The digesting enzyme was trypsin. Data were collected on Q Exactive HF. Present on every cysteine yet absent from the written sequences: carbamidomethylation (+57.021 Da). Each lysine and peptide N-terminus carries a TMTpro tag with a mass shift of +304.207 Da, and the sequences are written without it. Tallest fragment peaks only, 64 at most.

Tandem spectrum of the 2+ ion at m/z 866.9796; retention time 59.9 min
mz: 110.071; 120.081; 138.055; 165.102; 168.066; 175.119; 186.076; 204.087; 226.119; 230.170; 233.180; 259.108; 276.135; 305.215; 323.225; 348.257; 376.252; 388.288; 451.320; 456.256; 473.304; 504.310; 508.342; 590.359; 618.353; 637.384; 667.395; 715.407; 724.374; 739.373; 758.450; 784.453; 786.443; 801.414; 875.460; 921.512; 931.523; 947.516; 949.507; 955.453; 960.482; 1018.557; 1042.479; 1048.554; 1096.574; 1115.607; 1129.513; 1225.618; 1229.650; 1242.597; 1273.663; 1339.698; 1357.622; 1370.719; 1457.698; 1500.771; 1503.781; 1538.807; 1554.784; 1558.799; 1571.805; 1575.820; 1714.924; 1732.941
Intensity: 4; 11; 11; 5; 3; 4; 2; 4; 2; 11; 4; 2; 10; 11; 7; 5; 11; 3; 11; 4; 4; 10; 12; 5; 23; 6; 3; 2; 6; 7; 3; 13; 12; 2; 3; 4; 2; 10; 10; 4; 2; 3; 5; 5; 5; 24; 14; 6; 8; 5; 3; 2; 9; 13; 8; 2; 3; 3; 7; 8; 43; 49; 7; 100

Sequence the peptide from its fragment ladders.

The neutral mass of the precursor (m/z 866.9796, 2+) is 1731.945 Da.

y ions read from the C-terminal end; the starting point is water plus a proton (19.018):
y1 451.320: +432.302 = K(+304.21)
y2 508.342: +57.022 = G
y3 637.384: +129.042 = E
y4 784.453: +147.069 = F
y5 947.516: +163.063 = Y
y6 1018.557: +71.041 = A
y7 1115.607: +97.050 = P
y8 1229.650: +114.043 = N
Delta mass, final y ion to intact peptide (MH+): 503.30 = possibly A + Q, after taking off the terminal +304.21 (order not shown)

b ladder from the N-terminus, baseline proton = 1.007:
b1 376.252: +375.245 = A with the terminal +304.21
b2 504.310: +128.058 = Q
b3 618.353: +114.043 = N
b4 715.407: +97.054 = P
b5 786.443: +71.036 = A
b6 949.507: +163.064 = Y
b7 1096.574: +147.067 = F
b8 1225.618: +129.044 = E
From: last b ion; to: whole peptide (MH+ - H2O); difference: 489.32 = possibly G + K(+304.21) (order not shown)

The matched peptide reads AQNPAYFEGK and has a calculated mass of 1731.944 Da.

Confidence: confident
Fragment matches:
- immonium F, 120.081
- cleaved tag, 305.215
- a1, 348.257
- b1, 376.252
- y1, 451.320
- b2, 504.310
- y2, 508.342
- a3, 590.359
- b3, 618.353
- y3, 637.384
- b4, 715.407
- a5, 758.450
- y4, 784.453
- b5, 786.443
- a6, 921.512
- y5, 947.516
- b6, 949.507
- y6, 1018.557
- b7, 1096.574
- y7, 1115.607
- b8, 1225.618
- y8, 1229.650
- y9-H2O, 1339.698
- precursor, 1732.941